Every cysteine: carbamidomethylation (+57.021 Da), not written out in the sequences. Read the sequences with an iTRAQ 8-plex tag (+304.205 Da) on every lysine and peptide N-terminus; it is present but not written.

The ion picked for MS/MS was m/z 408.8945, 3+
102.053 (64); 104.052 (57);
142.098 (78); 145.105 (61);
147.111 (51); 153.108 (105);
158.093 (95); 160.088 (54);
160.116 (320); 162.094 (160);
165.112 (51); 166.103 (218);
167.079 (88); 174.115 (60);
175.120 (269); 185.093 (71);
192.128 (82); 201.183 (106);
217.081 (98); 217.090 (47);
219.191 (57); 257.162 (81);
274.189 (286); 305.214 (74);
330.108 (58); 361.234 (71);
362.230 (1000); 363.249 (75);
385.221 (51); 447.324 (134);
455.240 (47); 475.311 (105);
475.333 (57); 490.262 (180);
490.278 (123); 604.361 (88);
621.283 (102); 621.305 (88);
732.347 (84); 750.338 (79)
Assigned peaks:
- 175.120: y1
- 274.189: y2
- 490.262: y4
- 621.305: y5
- 750.338: y6
- 362.230: b1
- 475.311: b2
- 604.361: b3
- 158.093: y1-NH3
- 257.162: y2-NH3
- 385.221: y3-H2O
- 732.347: y6-H2O
- 447.324: a2
- 217.081: internal SE
- 104.052: imm. M
- 305.214: whole tag
Best candidate: GIEMSEVR
P(correct): 90%
Modifications: only the fixed ones
Formula: C44[13C]7H89N14[15N]O17S
Monoisotopic mass: 1223.6487 Da
Error: +10.6 ppm
Intensity explained: 56%
Taxon: Felis catus
Residues the ladder does not order: S5-E6

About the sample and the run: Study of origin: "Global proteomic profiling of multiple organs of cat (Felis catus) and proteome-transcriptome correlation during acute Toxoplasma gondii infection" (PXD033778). Species: Felis catus. Conditions of this sample: time: 7 days post-infection. The enzyme used for digestion was trypsin. Run on TripleTOF 5600.